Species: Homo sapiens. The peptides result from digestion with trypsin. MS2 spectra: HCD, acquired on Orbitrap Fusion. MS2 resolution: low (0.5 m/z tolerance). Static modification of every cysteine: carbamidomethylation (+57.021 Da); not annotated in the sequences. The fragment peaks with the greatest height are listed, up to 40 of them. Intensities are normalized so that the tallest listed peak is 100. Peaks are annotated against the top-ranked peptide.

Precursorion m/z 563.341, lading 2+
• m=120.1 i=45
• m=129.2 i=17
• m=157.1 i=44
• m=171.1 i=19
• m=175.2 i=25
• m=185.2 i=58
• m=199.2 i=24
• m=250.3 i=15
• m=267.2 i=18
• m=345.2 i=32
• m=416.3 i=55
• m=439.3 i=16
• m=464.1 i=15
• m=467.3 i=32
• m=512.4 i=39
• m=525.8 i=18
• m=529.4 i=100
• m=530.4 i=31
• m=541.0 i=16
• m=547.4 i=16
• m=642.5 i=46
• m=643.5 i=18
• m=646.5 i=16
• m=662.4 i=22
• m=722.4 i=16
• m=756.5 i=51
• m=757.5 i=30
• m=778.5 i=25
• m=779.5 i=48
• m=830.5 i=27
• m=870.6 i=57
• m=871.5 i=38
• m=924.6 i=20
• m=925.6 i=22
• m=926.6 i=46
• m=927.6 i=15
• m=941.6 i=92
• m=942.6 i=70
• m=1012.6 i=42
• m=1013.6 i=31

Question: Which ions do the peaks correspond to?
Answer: 157.1 = a2 or y1-H2O; 175.2 = y1; 185.2 = b2; 345.2 = y3; 416.3 = y4; 467.3 = b5-NH3; 529.4 = y5; 530.4 = y5 iso1; 642.5 = y6; 643.5 = y6 iso1; 756.5 = y7; 757.5 = y7 iso1; 870.6 = y8; 871.5 = y8 iso1; 924.6 = y9-NH3; 941.6 = y9; 942.6 = y9 iso1; 1012.6 = y10; 1013.6 = y10 iso1

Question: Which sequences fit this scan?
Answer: LAANNLLAGLR, 99%

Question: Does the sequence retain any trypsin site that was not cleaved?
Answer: None.